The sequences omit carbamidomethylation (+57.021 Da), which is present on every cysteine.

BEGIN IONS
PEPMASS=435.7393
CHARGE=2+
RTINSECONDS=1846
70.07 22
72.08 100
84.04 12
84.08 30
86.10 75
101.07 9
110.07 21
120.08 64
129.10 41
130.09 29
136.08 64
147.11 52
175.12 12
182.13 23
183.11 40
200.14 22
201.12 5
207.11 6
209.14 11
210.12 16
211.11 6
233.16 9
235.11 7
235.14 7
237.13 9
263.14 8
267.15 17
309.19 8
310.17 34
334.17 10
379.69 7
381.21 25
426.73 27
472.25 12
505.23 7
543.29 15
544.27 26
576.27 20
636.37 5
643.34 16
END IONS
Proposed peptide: QVVYAYK
Confidence in the match: near certain, 99%
Mods: none
Elemental formula: C42H63N9O11
Error: -0.8 ppm
Intensity explained: 63%
Cleavages seen: 5 of 6
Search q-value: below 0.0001
Protein: Adenylyl cyclase-associated protein (CAP1, A0A671U7N5)
Location: 351-357
Species: Sparus aurata
Peak labels:
- 72.08: immonium V
- 84.04: immonium Q-NH3
- 84.08: immonium K-NH3
- 101.07: a(1)+
- 129.10: y(1)-H2O+
- 130.09: y(1)-NH3+
- 136.08: immonium Y
- 147.11: y(1)+
- 200.14: a(2)+
- 207.11: internal YA-CO
- 210.12: b(2)-H2O+
- 211.11: b(2)-NH3+
- 235.11: internal YA
- 235.14: internal VY-CO
- 263.14: internal VY
- 309.19: b(3)-H2O+
- 310.17: y(2)+
- 334.17: internal VYA
- 381.21: y(3)+
- 426.73: precursor-H2O++
- 472.25: b(4)-H2O+
- 543.29: b(5)-H2O+
- 544.27: y(4)+
- 643.34: y(5)+

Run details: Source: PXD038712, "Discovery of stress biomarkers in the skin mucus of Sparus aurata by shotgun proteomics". Biological source: Sparus aurata. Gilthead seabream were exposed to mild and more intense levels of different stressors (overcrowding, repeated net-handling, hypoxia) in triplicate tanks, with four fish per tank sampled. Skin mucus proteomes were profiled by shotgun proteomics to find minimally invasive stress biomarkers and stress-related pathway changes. Recorded for this sample: material: skin mucus; treatment: repeated net-handling. The protease here was trypsin. Analysis was carried out on Q Exactive.